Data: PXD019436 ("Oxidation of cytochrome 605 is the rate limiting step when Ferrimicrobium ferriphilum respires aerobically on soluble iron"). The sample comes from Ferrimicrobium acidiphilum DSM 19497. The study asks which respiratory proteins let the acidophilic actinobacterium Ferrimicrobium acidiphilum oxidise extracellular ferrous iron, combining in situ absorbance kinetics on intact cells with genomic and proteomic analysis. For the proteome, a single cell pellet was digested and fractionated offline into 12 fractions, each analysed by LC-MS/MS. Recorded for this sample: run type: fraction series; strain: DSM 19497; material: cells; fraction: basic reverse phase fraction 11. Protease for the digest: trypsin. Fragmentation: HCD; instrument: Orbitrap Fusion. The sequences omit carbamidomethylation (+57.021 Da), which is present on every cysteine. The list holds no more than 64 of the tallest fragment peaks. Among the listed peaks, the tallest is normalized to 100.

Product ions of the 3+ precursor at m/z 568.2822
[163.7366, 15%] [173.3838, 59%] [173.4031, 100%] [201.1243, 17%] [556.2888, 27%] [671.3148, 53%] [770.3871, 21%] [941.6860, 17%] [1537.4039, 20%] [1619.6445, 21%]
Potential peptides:
- DLVYVEDVVDAFYR | 0.60
- none of these | 0.40
Precursor neutral mass: 1701.825 Da
Peak labels: y4 556.2888 | y5 671.3148 | y6 770.3871 | a2 201.1243